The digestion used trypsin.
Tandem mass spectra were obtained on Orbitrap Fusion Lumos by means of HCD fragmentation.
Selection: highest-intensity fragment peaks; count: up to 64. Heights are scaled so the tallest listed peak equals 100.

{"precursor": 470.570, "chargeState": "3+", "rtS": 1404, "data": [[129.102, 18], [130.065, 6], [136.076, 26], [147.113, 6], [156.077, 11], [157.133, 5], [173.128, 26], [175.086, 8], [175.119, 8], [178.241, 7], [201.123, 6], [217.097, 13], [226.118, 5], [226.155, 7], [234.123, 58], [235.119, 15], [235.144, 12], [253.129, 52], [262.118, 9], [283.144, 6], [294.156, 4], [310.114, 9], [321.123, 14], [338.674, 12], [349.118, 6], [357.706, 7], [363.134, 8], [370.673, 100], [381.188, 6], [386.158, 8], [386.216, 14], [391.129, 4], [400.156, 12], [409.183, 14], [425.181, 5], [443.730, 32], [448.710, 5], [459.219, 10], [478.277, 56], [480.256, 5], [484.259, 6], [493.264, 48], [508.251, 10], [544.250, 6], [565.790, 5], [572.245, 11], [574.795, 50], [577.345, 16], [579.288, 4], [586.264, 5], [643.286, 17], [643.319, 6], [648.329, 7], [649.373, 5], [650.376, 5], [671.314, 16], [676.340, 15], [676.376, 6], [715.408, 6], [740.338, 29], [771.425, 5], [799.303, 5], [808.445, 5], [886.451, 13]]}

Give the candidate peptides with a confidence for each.
NFYVDGHVPKPH (firm, 99%)

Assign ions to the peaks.
136.076 Y immonium; 156.077 y1; 226.155 int(PK); 234.123 a2; 235.119 y2-18; 253.129 y2; 262.118 b2; 294.156 int(GHV); 310.114 int(DGH); 357.706 y6^2; 386.216 y7^2; 409.183 int(VDGH); 425.181 b3; 443.730 y8^2; 478.277 y4; 484.259 y9-18^2; 493.264 y9^2; 565.790 y10-18^2; 574.795 y10^2; 577.345 y5; 579.288 b10^2; 648.329 y11^2; 771.425 y7; 886.451 y8

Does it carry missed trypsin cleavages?
None.

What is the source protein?
Ferredoxin-2, mitochondrial (FDX2, Q6P4F2), residues 172 to 183.